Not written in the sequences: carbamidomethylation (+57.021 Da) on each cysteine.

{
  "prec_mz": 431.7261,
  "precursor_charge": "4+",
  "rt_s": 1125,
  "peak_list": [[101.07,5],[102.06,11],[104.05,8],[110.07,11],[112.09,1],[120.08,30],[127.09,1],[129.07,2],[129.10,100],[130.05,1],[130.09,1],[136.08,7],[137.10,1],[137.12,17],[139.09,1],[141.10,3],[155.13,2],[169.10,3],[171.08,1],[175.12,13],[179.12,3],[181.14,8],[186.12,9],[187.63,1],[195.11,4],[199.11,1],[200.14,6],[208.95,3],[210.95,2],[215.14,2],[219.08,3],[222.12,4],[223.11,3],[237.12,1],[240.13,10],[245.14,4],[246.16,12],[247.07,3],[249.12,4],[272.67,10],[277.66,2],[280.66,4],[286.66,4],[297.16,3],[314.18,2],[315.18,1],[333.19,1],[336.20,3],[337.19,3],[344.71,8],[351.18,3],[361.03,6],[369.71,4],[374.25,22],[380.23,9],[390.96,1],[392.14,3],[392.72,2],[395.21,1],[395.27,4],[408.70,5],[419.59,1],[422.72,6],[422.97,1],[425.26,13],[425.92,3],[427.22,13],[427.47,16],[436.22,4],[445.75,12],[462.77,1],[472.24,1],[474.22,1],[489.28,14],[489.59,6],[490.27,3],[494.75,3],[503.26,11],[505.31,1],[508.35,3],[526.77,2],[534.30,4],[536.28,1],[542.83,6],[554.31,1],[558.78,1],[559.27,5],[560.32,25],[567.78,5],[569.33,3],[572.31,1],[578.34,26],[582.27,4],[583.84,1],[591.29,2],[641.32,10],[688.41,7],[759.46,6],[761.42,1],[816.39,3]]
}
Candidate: EKGKFEDMAKADKAR, secure
PTMs: none; Elemental formula: C73H122N22O24S; Calculated mass: 1722.8723 Da; Precursor error: +1.7 ppm; Matched intensity: 50%; Protein: High mobility group protein B1 (HMGB1, P09429); Location: 56-70; Precursor neutral mass: 1722.875 Da
Peak identities: 102.06 a1, 104.05 imm M, 112.09 imm R-NH3, 120.08 imm F, 175.12 y1, 179.12 y3-NH3²⁺, 186.12 internal KG, 187.63 y3²⁺, 200.14 internal AK, 219.08 internal DM-CO, 240.13 b2-H2O, 245.14 y4²⁺, 246.16 y2, 247.07 internal DM, 280.66 y5²⁺, 286.66 b5-H2O²⁺, 297.16 b3-H2O, 333.19 internal GKF, 336.20 y6-NH3²⁺, 344.71 y6²⁺, 351.18 b6-H2O²⁺, 374.25 y3, 380.23 y7²⁺, 392.14 internal FED, 408.70 b7-H2O²⁺, 427.22 p-H2O⁴⁺, 427.47 p-NH3⁴⁺, 445.75 y8²⁺, 474.22 b8-H2O²⁺, 489.28 y4, 489.59 y13³⁺, 494.75 y9-NH3²⁺, 503.26 y9²⁺, 558.78 y10-H2O²⁺, 559.27 y10-NH3²⁺, 560.32 y5, 567.78 y10²⁺, 572.31 b5-H2O, 641.32 y11²⁺, 688.41 y6, 759.46 y7, 816.39 b7-H2O

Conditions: Organism: Homo sapiens. Sample conditions: strain: MCF-7; material: cell lysate; method: SILAC, Q Exactive; silac pair: MCF-7 vs MCF-7 control. The sample was digested using trypsin. The fragmentation method was HCD.